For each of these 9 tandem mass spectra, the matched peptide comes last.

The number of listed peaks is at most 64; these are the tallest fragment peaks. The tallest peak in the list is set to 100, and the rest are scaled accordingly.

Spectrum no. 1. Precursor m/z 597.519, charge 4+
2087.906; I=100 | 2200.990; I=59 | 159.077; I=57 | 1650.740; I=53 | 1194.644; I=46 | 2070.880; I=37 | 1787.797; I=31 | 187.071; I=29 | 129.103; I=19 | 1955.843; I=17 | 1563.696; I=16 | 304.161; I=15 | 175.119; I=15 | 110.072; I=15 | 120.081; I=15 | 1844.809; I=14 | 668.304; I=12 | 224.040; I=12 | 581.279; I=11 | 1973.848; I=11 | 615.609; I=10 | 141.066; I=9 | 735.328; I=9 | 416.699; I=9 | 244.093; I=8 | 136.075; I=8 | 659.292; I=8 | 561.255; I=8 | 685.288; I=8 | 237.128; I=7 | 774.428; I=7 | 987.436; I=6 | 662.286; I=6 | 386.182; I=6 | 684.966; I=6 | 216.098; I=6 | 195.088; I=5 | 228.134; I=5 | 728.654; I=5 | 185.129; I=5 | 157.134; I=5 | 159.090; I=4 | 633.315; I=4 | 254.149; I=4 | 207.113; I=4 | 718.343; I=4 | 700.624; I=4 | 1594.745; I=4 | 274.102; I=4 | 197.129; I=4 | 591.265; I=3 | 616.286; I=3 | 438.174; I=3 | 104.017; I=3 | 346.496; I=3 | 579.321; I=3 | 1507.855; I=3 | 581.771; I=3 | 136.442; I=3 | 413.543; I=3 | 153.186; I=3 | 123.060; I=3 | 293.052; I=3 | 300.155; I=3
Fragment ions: y1 = 175.119; y2 = 304.161; y7 2+ = 416.699; y10 2+ = 581.279; y11 2+ = 668.304; y13 = 1563.696; y14 = 1650.740; y15 = 1787.797; y16 = 1844.809; y16 3+ = 615.609; y17 = 1973.848; y17 2+ = 987.436; y18 = 2087.906; y19 = 2200.990; b2 = 187.071; b3 = 300.155; y11-H2O 2+ = 659.292; y17-H2O = 1955.843; y18-NH3 = 2070.880; a2 = 159.077; internal AI-CO = 157.134; internal AI = 185.129; internal GH = 195.088; internal NE-CO = 216.098; internal IN = 228.134; internal NE = 244.093; internal NEGH = 438.174; imm(H) = 110.072
ID: DAINEGHSEVC[+71.0371]TIDRDGAEER
P(correct): 0.90
Precursor neutral mass: 2386.047 Da

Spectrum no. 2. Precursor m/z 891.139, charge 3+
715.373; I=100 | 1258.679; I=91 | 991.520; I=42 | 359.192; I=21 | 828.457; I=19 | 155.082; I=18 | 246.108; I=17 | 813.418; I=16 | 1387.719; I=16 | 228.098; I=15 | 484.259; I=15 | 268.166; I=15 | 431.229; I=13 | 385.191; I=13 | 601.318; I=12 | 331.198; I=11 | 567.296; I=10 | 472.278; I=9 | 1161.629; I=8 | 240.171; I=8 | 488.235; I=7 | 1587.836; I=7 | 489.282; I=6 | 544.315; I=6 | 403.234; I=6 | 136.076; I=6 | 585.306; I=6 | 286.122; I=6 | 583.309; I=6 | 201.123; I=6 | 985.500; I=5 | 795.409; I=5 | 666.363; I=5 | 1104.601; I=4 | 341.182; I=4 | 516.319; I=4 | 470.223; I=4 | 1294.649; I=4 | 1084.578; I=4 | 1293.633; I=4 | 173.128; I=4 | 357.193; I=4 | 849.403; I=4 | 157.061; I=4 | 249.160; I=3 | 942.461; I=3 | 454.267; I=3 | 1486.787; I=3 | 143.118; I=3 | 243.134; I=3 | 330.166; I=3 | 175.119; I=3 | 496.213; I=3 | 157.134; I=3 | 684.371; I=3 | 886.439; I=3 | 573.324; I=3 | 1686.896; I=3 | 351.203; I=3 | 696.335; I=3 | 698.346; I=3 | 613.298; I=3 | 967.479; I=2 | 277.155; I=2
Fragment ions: y1 = 175.119; y5 = 489.282; y7 = 715.373; y8 = 828.457; y9 = 991.520; y10 = 1104.601; y11 = 1161.629; y12 = 1258.679; y13 = 1387.719; y14 = 1486.787; y15 = 1587.836; y16 = 1686.896; b3 = 246.108; b4 = 359.192; b5 = 472.278; b6 = 601.318; b9 = 886.439; b10 = 985.500; b11 = 1084.578; y7-NH3 = 698.346; b2-H2O = 157.061; b3-H2O = 228.098; b4-H2O = 341.182; b5-H2O = 454.267; b6-H2O = 583.309; a4 = 331.198; a6 = 573.324; internal PG = 155.082; internal VT-CO = 173.128; internal VT = 201.123; internal LE = 243.134; internal IY-CO = 249.160; internal PGI = 268.166; internal IY = 277.155; internal PGM = 286.122; internal TVE = 330.166; internal PGMV = 385.191; internal MVVT = 431.229; internal PGMVV = 484.259; internal PGIYI = 544.315; internal PGMVVT = 585.306; imm(Y) = 136.076
ID: SSAILEPGMVVTVEPGIYIPETGGVR
P(correct): 0.99
PTMs: none | Precursor neutral mass: 2670.395 Da

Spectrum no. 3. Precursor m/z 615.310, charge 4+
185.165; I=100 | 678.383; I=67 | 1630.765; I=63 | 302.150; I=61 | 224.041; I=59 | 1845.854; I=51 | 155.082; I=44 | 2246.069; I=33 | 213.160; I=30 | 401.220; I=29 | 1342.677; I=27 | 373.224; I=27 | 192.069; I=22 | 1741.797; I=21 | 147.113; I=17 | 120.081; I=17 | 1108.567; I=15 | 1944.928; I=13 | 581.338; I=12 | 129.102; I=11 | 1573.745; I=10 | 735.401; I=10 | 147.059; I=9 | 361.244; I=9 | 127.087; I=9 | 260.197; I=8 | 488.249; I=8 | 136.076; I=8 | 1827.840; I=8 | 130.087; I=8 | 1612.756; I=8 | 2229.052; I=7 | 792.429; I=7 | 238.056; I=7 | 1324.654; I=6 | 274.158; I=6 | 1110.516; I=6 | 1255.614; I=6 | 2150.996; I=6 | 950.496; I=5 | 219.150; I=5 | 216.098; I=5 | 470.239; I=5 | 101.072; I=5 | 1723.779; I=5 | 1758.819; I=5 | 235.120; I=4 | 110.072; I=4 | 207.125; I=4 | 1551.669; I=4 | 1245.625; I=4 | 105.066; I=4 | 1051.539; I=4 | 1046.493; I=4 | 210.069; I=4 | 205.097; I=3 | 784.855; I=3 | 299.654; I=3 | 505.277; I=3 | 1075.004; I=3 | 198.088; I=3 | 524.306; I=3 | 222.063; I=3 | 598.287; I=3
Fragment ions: y1 = 147.113; y2 = 260.197; y3 = 361.244; y4 = 524.306; y6 = 678.383; y7 = 735.401; y8 = 792.429; y10 = 950.496; y11 = 1051.539; y12 = 1108.567; y13 = 1245.625; y14 = 1342.677; y16 = 1573.745; y17 = 1630.765; y18 = 1758.819; y19 = 1845.854; y20 = 1944.928; y21 2+ = 1046.493; y22 2+ = 1075.004; y23 = 2246.069; b2 = 213.160; y1-H2O = 129.102; y1-NH3 = 130.087; y14-H2O = 1324.654; y17-H2O = 1612.756; y18-NH3 = 1741.797; y19-H2O = 1827.840; y23-NH3 = 2229.052; a2 = 185.165; internal PG-CO = 127.087; internal PG = 155.082; internal SQ-H2O = 198.088; internal GF = 205.097; internal PH-CO = 207.125; internal SQ = 216.098; internal PH = 235.120; internal PGF = 302.150; internal PGFV = 401.220; internal PGFVS = 488.249; imm(Q) = 101.072; imm(H) = 110.072; imm(F) = 120.081; imm(Y) = 136.076
ID: VIPGFVSQGGC[+71.0371]PHGTGTGGPGYTIK
P(correct): 0.90
Precursor neutral mass: 2457.211 Da

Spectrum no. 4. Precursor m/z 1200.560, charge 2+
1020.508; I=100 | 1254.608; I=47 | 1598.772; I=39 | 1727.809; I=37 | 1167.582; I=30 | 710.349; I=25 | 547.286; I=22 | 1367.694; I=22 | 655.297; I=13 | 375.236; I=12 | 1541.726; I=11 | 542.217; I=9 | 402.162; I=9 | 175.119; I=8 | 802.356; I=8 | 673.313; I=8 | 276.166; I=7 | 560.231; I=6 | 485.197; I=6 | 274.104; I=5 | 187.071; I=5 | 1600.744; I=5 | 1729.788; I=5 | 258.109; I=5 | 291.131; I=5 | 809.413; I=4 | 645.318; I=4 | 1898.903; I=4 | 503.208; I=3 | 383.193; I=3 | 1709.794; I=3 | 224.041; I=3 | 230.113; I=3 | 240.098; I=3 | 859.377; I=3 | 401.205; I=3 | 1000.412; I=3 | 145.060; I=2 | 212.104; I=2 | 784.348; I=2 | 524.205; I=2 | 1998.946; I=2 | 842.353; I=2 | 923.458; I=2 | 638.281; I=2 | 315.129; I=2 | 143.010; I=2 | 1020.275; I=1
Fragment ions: y1 = 175.119; y2 = 276.166; y3 = 375.236; y5 = 547.286; y6 = 710.349; y7 = 809.413; y8 = 923.458; y9 = 1020.508; y10 = 1167.582; y11 = 1254.608; y12 = 1367.694; y13 = 1541.726; y14 = 1598.772; y15 = 1727.809; y18 = 1998.946; b2 = 145.060; b3 = 274.104; b4 = 402.162; b5 = 503.208; b6 = 560.231; b7 = 673.313; b8 = 802.356; b9 = 859.377; y15-H2O = 1709.794; b5-H2O = 485.197; b6-H2O = 542.217; b7-H2O = 655.297; b8-H2O = 784.348; b9-NH3 = 842.353; a7 = 645.318; internal GE = 187.071; internal PN = 212.104; internal QT = 230.113; internal EQ-H2O = 240.098; internal EQ = 258.109; internal GEQ = 315.129; internal TGIE = 401.205
ID: SGEQTGIEGC[+71.0371]LSFPNVYGDVTR
P(correct): 0.90
Precursor neutral mass: 2399.105 Da

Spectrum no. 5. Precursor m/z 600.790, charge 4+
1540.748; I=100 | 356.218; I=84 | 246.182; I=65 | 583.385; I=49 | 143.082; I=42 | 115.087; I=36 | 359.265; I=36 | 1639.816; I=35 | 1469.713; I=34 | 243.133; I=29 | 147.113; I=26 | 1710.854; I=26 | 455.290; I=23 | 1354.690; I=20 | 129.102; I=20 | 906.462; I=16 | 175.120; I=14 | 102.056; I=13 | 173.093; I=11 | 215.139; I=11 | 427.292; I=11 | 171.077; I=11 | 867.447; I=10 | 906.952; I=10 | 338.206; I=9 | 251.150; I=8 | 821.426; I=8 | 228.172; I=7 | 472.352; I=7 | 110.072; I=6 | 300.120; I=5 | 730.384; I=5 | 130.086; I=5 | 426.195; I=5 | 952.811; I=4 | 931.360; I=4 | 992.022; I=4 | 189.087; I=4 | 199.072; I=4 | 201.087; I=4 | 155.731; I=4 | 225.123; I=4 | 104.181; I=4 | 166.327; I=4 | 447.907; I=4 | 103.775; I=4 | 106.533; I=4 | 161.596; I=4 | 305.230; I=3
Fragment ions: y1 = 175.120; y6 = 730.384; y7 = 867.447; y12 = 1354.690; y13 = 1469.713; y14 = 1540.748; y15 = 1639.816; y16 = 1710.854; y17 2+ = 906.462; b2 = 143.082; a2 = 115.087; internal ST-H2O = 171.077; internal TA = 173.093; internal ST = 189.087; internal AE = 201.087; imm(E) = 102.056; imm(H) = 110.072
ID: AAESTETAVADSASNKHEANQIR
P(correct): 0.90
PTMs: none | Precursor neutral mass: 2399.131 Da

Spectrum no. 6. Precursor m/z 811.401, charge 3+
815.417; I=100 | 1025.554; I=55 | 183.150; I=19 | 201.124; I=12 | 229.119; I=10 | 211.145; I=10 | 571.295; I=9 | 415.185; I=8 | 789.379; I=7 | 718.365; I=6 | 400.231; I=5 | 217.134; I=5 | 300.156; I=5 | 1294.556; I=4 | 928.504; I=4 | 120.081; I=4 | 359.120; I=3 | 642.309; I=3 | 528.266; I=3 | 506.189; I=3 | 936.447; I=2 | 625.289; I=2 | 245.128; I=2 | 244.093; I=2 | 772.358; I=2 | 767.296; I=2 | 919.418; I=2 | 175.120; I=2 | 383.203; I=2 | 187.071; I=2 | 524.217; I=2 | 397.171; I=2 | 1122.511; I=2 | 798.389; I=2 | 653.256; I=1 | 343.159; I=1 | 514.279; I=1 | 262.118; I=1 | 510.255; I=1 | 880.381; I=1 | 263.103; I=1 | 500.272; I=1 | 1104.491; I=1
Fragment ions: y1 = 175.120; y3 = 400.231; y4 = 514.279; y5 = 571.295; y6 = 718.365; y7 = 815.417; y8 = 928.504; y9 = 1025.554; b2 = 229.119; b3 = 300.156; b4 = 415.185; b5 = 528.266; b6 = 642.309; b7 = 789.379; b8 = 936.447; b10 = 1122.511; b12 = 1294.556; y3-NH3 = 383.203; y7-NH3 = 798.389; b4-H2O = 397.171; b5-H2O = 510.255; b6-NH3 = 625.289; b7-NH3 = 772.358; b8-NH3 = 919.418; b10-H2O = 1104.491; a2 = 201.124; a5 = 500.272; internal IP-CO = 183.150; internal AD = 187.071; internal IP = 211.145; internal PF-CO = 217.134; internal DAG = 244.093; internal PF = 245.128; internal NF = 262.118; internal FD = 263.103; internal DLN = 343.159; internal DAGD = 359.120; internal NFFD = 524.217; imm(F) = 120.081
ID: DLADLNFFDAGDIPLPFGNPQR
P(correct): 0.99
PTMs: none | Precursor neutral mass: 2431.181 Da

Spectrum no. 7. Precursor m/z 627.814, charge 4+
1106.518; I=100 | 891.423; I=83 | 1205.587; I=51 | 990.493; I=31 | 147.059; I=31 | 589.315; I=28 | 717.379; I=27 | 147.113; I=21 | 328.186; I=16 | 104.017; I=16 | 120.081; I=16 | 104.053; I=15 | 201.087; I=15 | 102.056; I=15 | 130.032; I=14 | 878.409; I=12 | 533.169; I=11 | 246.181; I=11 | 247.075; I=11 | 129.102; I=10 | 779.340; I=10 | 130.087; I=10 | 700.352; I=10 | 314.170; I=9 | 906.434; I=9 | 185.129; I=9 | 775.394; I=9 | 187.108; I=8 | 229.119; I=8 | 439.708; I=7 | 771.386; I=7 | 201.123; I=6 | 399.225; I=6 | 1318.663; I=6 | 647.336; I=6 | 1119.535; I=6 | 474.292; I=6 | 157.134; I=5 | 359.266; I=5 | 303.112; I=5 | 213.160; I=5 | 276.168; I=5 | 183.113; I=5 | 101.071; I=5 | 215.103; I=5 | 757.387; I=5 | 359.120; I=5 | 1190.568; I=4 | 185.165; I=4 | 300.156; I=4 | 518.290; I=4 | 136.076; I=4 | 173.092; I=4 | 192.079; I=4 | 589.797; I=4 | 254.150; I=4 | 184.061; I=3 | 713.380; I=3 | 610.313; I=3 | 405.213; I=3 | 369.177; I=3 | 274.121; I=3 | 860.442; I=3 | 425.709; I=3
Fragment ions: y1 = 147.113; y2 = 246.181; y3 = 359.266; y4 = 474.292; y5 = 589.315; y6 = 717.379; y7 = 891.423; y8 = 990.493; y9 = 1119.535; y10 = 1190.568; b2 = 247.075; b6 = 779.340; b7 = 878.409; b7 2+ = 439.708; b9 = 1106.518; b10 = 1205.587; b11 = 1318.663; y1-H2O = 129.102; y1-NH3 = 130.087; y6-NH3 = 700.352; internal LA-CO = 157.134; internal AE-CO = 173.092; internal LA = 185.129; internal VL-CO = 185.165; internal DV-CO = 187.108; internal AE = 201.087; internal EV-CO = 201.123; internal VL = 213.160; internal DV = 215.103; internal EV = 229.119; internal VC[+71.0371] = 274.121; internal AEV = 300.156; internal C[+71.0371]Q = 303.112; internal LAE = 314.170; internal VLD = 328.186; internal QDD = 359.120; internal DVLA = 399.225; internal C[+71.0371]QDD = 533.169; imm(Q) = 101.071; imm(E) = 102.056; imm(M) = 104.053; imm(F) = 120.081
ID: MDFKQEVLDVLAEVC[+71.0371]QDDIVK
P(correct): 0.90
Precursor neutral mass: 2507.227 Da

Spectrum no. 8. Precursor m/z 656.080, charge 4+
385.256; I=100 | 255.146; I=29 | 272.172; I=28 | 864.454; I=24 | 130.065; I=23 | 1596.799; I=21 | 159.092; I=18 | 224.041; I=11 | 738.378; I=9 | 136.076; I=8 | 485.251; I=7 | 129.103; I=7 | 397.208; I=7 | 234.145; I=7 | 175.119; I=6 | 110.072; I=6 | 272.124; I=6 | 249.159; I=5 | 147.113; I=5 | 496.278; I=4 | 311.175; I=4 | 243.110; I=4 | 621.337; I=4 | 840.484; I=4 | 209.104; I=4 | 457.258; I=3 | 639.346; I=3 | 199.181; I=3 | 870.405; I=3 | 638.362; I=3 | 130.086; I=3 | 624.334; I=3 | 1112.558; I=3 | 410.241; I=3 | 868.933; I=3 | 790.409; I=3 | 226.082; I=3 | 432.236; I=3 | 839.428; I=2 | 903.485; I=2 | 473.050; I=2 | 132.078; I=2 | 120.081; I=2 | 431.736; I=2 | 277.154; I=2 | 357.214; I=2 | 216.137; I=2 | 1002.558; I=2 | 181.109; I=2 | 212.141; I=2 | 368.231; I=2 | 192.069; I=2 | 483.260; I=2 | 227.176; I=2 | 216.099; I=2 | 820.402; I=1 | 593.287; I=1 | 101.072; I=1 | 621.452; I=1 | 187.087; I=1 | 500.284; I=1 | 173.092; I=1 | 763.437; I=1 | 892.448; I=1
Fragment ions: y1 = 147.113; y2 = 234.145; y3 = 397.208; y4 = 496.278; y5 = 624.334; y6 = 738.378; y7 = 839.428; b2 = 277.154; b4 = 485.251; b16 = 1596.799; y1-H2O = 129.103; y1-NH3 = 130.086; y2-H2O = 216.137; a2 = 249.159; a4 = 457.258; imm(Q) = 101.072; imm(H) = 110.072; imm(Y) = 136.076; imm(W) = 159.092
ID: YIAHPTIKPGTTGSGDWTNQVYSK
P(correct): 0.90
PTMs: none | Precursor neutral mass: 2620.291 Da

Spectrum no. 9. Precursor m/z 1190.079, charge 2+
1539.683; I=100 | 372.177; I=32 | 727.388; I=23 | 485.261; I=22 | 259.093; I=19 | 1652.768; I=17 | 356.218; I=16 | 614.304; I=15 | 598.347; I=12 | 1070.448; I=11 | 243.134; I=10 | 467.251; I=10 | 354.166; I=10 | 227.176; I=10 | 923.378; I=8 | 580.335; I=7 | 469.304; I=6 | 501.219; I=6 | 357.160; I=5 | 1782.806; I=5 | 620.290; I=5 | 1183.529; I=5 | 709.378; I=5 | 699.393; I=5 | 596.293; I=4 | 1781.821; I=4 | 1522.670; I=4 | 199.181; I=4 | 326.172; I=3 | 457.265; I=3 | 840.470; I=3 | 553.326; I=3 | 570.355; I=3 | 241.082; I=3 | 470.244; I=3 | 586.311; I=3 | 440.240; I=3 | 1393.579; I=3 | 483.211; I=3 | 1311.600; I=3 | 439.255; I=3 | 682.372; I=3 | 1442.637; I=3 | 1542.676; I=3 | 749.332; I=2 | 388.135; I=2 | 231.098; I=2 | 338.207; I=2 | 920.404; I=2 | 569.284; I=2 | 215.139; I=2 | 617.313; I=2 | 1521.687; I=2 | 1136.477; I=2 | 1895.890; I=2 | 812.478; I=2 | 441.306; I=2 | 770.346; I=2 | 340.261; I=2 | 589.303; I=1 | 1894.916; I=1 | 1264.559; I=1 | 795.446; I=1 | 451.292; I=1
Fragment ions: y5 = 620.290; y6 = 749.332; y7 = 923.378; y8 = 1070.448; y9 = 1183.529; y10 = 1311.600; y11 = 1442.637; y12 = 1539.683; y12 2+ = 770.346; y13 = 1652.768; y14 = 1781.821; b2 = 259.093; b3 = 372.177; b4 = 485.261; b5 = 598.347; b6 = 727.388; b7 = 840.470; y12-H2O = 1521.687; y12-NH3 = 1522.670; b2-H2O = 241.082; b3-H2O = 354.166; b4-H2O = 467.251; b5-H2O = 580.335; b6-H2O = 709.378; a2 = 231.098; a4 = 457.265; a6 = 699.393; a7 = 812.478; internal IL-CO = 199.181; internal EI-CO = 215.139; internal IL = 227.176; internal EI = 243.134; internal EIL-H2O = 338.207; internal ILL = 340.261; internal EIL = 356.218; internal PMQ = 357.160; internal EILL = 469.304; internal IPMQ = 470.244; internal PMQIF = 617.313
ID: EEILLEIPMQIFC[+71.0371]ESEQEK
P(correct): 0.90
Precursor neutral mass: 2378.143 Da

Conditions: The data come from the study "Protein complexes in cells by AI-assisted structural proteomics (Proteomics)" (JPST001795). In terms of species, the sample is from Bacillus subtilis subsp. subtilis str. 168. In-cell crosslinking mass spectrometry (DSSO crosslinker) and co-fractionation mass spectrometry were combined to identify protein–protein interactions in Bacillus subtilis 168. The interactions were then modelled with AlphaFold-Multimer. A whole-cell label-free proteome of untreated cells was used to estimate protein abundance. Conditions of this sample: strain: 168. The digest was prepared with trypsin. Data acquired on Q Exactive.